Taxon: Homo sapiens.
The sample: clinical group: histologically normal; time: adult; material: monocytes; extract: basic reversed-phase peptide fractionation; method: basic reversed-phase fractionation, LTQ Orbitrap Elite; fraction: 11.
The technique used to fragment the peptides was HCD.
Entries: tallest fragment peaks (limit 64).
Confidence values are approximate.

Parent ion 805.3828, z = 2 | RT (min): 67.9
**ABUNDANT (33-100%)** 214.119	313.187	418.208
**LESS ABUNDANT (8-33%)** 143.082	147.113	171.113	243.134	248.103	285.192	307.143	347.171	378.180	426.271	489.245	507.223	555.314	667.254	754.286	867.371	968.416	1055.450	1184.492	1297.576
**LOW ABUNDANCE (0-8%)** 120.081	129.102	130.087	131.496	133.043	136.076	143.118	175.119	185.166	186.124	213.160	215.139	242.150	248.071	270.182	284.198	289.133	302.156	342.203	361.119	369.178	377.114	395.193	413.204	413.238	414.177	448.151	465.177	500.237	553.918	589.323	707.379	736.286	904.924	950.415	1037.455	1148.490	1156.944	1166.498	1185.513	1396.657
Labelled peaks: {"147.113": "y1+ +K", "307.143": "y2+ +C[+57.0215]", "378.180": "y3+ +A", "507.223": "y4+ +E", "667.254": "y5+ +C[+57.0215]", "754.286": "y6+ +S", "867.371": "y7+ +L", "968.416": "y8+ +T", "1055.450": "y9+ +S", "1184.492": "y10+ +E", "1297.576": "y11+ +L", "1396.657": "y12+ +V", "143.082": "b1+ +[+43.0058]-V", "214.119": "b2+ +A", "313.187": "b3+ +V", "426.271": "b4+ +L", "555.314": "b5+ +E", "129.102": "y1-H2O+", "130.087": "y1-NH3+", "289.133": "y2-H2O+", "950.415": "y8-H2O+", "186.124": "a2+", "285.192": "a3+", "143.118": "internal AV-CO", "171.113": "internal AV", "185.166": "internal VL-CO", "213.160": "internal VL", "215.139": "internal TL", "243.134": "internal LE", "248.071": "internal SC[+57.0215]", "284.198": "internal AVL", "342.203": "internal VLE", "361.119": "internal C[+57.0215]EA", "377.114": "internal SC[+57.0215]E", "413.238": "internal AVLE", "448.151": "internal SC[+57.0215]EA", "133.043": "immonium C(cam)"}
Likeliest peptide: [+43.0058]-VAVLESTLSC[+57.0215]EAC[+57.0215]K, probability 0.99
Modified residues: carbamylation on the N-terminus, carbamidomethylation on C10 and carbamidomethylation on C13 | Monoisotopic mass: 1608.7487 Da | Backbone bonds with an ion: 13 of 13 | Source protein: PX domain-containing protein kinase-like protein (PXK, Q7Z7A4) | Protein positions: 368-381 | Neutral mass: 1608.751 Da | Residues the ladder does not order: none